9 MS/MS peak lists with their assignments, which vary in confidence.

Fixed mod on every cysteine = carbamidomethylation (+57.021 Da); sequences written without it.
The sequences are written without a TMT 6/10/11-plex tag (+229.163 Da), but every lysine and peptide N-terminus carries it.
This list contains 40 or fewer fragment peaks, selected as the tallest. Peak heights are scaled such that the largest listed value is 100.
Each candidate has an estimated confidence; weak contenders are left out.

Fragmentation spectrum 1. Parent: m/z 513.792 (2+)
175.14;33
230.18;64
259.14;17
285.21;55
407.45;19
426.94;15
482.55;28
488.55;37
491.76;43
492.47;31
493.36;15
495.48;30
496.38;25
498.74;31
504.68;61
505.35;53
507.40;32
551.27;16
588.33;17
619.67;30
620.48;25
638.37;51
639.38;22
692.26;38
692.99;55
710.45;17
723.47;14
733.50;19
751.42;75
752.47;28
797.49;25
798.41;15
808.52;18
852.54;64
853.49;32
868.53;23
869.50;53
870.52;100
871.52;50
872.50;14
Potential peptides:
#1 SSFSITR | 0.80
Observed mass: 1025.569 Da
Annotation:
ion	m/z
y1	175.14
y2-NH3	259.14
prec-H2O²⁺	504.68
b3	551.27
b4	638.37
b4 M+1	639.38
y6	710.45
a5	723.47
b5-H2O	733.50
b5	751.42
b5 M+1	752.47
b6	852.54
b6 M+1	853.49

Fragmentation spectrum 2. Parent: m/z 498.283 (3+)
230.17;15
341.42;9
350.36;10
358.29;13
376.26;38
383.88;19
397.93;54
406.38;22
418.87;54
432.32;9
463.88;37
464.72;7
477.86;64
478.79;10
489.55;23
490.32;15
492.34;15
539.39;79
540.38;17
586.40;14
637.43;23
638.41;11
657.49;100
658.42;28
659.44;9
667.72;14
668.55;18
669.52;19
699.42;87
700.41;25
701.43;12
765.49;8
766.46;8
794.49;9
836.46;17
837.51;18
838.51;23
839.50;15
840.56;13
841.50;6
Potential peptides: unidentified
Observed mass: 1491.827 Da

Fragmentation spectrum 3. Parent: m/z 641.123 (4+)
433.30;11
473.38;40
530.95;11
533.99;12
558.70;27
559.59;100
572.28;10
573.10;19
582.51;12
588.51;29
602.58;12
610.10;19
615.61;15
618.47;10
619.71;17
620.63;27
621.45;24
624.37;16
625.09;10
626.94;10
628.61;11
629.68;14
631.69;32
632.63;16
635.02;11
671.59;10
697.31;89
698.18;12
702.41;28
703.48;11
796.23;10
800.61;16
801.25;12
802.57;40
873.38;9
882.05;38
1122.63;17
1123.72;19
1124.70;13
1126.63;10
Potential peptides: unidentified
Observed mass: 2560.463 Da

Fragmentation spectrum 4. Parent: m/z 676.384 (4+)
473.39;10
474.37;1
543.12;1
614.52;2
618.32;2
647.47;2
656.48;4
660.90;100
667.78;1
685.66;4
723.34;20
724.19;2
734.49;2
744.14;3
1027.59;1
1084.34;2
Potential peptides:
#1 QGQAAAQTPPRPGPPSAPPPPPK | 0.60
Observed mass: 2701.507 Da
Annotation:
ion	m/z
y2	473.39
y2 M+1	474.37
b4	614.52
b5	685.66

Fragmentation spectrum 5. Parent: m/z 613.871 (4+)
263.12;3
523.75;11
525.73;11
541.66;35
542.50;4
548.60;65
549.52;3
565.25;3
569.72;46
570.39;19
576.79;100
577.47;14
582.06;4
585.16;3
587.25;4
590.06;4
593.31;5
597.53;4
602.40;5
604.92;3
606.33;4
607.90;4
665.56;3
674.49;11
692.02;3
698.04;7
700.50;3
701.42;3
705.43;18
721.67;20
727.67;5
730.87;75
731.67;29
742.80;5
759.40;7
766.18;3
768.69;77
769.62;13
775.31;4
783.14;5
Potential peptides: no reliable match
Observed mass: 2451.455 Da

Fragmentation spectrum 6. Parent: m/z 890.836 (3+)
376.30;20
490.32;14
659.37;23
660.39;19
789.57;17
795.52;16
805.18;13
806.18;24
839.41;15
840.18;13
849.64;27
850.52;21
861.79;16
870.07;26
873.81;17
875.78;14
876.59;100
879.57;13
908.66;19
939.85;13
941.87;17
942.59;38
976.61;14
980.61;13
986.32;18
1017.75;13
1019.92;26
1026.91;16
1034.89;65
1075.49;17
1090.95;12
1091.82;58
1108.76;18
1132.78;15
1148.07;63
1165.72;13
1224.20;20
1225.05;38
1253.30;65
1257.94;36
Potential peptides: unassigned
Observed mass: 2669.486 Da

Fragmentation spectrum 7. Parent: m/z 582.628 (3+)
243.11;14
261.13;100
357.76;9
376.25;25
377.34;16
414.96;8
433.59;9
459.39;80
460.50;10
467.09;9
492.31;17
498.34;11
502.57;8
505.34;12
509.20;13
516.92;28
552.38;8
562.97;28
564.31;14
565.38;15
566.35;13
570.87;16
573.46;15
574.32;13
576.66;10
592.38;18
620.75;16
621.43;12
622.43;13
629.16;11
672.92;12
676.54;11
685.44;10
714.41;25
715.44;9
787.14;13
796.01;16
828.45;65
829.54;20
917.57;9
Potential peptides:
#1 LTDHGLEEISSCR | 0.55
Observed mass: 1744.862 Da
Annotation:
ion	m/z
y6²⁺	376.25
b7²⁺	498.34
y4	509.20
b8²⁺	562.97
prec-H2O³⁺	576.66
y5	622.43

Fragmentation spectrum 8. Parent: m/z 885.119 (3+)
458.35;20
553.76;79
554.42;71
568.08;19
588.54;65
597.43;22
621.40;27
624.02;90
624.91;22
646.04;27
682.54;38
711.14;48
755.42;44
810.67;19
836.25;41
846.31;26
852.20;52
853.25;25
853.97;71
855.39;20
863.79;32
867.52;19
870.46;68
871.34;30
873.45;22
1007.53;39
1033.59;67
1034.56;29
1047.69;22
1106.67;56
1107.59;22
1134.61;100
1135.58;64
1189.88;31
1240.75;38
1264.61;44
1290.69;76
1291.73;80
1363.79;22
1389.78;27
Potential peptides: not identified
Observed mass: 2652.335 Da

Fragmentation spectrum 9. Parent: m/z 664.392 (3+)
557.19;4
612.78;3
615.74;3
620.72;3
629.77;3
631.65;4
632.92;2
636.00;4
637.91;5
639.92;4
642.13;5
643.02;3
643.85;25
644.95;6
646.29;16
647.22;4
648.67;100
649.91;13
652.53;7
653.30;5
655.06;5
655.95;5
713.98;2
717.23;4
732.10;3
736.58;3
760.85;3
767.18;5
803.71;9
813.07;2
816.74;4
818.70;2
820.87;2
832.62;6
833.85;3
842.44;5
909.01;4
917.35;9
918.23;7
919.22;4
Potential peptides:
#1 KIQTTTTTQAVQGR | 0.35
Observed mass: 1990.154 Da
Annotation:
ion	m/z
y12²⁺	646.29

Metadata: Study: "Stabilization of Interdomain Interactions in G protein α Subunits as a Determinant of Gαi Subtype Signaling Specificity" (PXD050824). Sampled organism(s): Homo sapiens. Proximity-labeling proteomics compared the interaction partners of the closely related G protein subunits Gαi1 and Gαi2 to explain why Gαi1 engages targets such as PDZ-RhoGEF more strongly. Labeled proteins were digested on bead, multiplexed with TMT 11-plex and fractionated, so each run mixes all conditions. Digestion of the proteins employed trypsin. Fragmentation by CID; spectra measured on Orbitrap Fusion. The fragment scans are low resolution (about ±0.5 m/z).